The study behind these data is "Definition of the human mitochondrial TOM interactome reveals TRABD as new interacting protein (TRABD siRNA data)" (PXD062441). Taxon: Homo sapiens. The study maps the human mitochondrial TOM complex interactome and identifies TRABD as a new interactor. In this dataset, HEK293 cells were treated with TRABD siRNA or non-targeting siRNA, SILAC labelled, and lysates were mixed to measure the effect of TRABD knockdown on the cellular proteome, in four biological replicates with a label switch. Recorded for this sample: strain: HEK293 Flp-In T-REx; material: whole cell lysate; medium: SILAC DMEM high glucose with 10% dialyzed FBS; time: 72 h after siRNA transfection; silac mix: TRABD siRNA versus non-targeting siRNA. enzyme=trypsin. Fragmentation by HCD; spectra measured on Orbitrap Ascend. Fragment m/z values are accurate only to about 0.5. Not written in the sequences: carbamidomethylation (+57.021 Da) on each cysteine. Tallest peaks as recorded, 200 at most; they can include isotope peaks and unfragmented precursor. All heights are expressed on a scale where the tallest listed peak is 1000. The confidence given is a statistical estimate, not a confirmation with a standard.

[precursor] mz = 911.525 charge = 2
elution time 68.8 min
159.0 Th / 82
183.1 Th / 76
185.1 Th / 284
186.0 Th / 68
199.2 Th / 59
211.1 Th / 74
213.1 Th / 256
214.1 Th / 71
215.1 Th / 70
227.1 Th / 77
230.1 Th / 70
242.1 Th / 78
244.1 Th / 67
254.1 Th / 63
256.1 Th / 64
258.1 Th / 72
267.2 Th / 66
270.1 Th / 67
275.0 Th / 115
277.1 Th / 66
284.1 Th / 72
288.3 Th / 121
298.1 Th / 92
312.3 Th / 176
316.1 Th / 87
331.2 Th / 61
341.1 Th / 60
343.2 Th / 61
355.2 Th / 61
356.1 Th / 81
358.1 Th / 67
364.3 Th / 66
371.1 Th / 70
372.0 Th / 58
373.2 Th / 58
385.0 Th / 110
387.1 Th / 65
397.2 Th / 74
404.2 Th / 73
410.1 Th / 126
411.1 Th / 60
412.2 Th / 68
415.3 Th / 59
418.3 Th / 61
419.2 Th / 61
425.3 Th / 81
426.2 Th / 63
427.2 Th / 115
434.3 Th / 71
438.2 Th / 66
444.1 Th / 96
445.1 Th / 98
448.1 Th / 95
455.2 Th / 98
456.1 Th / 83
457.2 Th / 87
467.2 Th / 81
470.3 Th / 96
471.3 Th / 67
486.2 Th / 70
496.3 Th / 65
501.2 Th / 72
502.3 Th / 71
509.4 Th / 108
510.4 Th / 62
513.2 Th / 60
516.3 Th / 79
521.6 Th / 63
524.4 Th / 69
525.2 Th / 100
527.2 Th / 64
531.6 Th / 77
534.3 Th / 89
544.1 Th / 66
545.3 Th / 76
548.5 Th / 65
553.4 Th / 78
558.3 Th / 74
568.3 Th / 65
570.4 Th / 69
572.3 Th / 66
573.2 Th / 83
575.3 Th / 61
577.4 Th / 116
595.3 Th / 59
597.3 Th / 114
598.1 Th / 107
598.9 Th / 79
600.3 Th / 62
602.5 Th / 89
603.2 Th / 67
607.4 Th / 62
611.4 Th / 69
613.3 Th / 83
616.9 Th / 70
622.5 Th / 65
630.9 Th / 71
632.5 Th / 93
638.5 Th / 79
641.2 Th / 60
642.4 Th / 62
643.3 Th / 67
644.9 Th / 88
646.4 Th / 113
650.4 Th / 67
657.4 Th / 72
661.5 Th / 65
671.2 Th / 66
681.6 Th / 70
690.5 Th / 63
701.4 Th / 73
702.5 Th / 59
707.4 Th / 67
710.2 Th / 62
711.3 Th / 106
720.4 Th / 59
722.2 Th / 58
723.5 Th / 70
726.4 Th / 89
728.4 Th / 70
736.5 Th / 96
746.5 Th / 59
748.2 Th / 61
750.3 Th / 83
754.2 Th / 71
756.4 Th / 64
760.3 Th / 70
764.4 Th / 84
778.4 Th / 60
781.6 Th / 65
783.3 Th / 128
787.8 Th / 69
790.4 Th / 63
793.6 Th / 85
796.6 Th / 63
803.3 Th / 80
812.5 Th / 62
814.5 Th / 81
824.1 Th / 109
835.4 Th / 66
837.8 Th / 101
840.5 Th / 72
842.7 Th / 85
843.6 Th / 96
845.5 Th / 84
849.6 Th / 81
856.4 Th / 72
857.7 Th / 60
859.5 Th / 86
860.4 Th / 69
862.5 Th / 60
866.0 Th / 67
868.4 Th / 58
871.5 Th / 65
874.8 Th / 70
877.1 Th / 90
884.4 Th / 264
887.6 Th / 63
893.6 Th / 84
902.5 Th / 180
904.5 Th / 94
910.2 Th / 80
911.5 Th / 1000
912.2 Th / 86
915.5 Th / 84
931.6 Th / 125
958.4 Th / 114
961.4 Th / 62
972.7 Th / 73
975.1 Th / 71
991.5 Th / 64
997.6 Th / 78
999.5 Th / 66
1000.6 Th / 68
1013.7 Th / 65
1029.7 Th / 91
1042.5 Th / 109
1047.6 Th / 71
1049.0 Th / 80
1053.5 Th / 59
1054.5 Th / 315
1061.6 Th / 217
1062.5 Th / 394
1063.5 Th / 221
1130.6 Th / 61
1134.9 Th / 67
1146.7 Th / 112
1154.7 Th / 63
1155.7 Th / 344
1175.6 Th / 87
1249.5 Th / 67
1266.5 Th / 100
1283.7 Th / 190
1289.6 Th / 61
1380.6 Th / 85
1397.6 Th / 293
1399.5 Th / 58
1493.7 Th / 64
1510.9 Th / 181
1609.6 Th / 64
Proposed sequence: VLVLNQTGITWAEVLR(+10.01) (prob. 0.99)
Mods: a heavy SILAC label on R16; Molecular formula: C77[13C]6H138N18[15N]4O23; Explained intensity: 17%; Bonds covered: 10 of 15; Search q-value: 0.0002; Protein: Tubulin-specific chaperone E (TBCE, Q15813); Residues: 208-223; Protein's organism: Homo sapiens; Residues whose order the peaks leave open: V1-L2, G8-I9, A12-E13, V14-R16
Peak labels:
- 397.2: y3
- 597.3: y5
- 783.3: y6
- 884.4: y7
- 1054.5: y9
- 1155.7: y10
- 1283.7: y11
- 1397.6: y12
- 1510.9: y13
- 213.1: b2
- 312.3: b3
- 425.3: b4
- 650.4: b6-NH3
- 284.1: a3
- 185.1: y1 or a2
- 902.5: parent-H2O^2+
- 159.0: immonium W